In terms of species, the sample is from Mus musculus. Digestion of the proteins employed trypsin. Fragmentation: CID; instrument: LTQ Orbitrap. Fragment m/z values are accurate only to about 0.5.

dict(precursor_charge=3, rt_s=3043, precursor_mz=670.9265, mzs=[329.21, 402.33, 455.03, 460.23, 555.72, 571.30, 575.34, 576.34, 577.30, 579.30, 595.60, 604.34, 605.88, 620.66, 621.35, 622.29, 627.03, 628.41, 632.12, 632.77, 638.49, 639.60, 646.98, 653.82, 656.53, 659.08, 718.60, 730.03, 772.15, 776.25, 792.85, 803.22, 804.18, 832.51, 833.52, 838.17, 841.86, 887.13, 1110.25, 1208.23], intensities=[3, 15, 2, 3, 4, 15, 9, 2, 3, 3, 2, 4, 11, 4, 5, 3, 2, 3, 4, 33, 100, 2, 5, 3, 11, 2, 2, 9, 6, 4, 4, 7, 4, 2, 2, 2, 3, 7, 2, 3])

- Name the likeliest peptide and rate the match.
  {"S[Phospho]AS[Phospho]FFAVHSNPMDMPGR": 0.99}

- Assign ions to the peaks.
  y3 329.21 | y7^2 402.33 | y4 460.23 | b10-H3PO4^2 555.72 | y10^2 571.30 | y5 575.34 | y5+i 576.34 | b11-H3PO4^2 604.34 | y11^2 620.66 | parent-H3PO4^3 638.49 | y12^2 656.53 | y13^2 730.03 | b7-H3PO4 772.15 | b13^2 776.25 | b14-H3PO4^2 792.85 | y15^2 887.13 | b10 1208.23